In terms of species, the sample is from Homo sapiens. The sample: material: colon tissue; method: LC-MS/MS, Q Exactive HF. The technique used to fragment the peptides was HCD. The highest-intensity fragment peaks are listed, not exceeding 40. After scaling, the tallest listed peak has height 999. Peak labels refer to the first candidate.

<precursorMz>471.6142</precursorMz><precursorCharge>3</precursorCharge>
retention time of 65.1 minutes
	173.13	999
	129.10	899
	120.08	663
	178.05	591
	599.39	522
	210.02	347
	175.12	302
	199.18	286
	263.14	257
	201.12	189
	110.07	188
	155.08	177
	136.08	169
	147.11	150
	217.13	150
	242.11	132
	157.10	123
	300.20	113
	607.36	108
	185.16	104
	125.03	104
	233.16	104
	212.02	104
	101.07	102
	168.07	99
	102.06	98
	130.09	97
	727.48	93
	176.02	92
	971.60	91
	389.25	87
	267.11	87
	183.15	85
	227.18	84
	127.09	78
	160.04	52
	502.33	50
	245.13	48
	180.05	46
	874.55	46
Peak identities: 175.12 -> y1 +R, 389.25 -> y3 +TL, 502.33 -> y4 +L, 599.39 -> y5 +P, 300.20 -> y5++, 727.48 -> y6 +K, 874.55 -> y7 +F, 971.60 -> y8 +P, 201.12 -> b2 +SL, 173.13 -> a2, 242.11 -> internal-PGS, 120.08 -> imm(F)
Best hit: SLPGSPFKPLTLR, probability 99%
Theoretical neutral mass: 1411.8187 Da
Matched intensity: 40%
Protein: Endoplasmic reticulum lectin 1 (ERLEC1, Q96DZ1)
Organism: Homo sapiens
Neutral mass: 1411.821 Da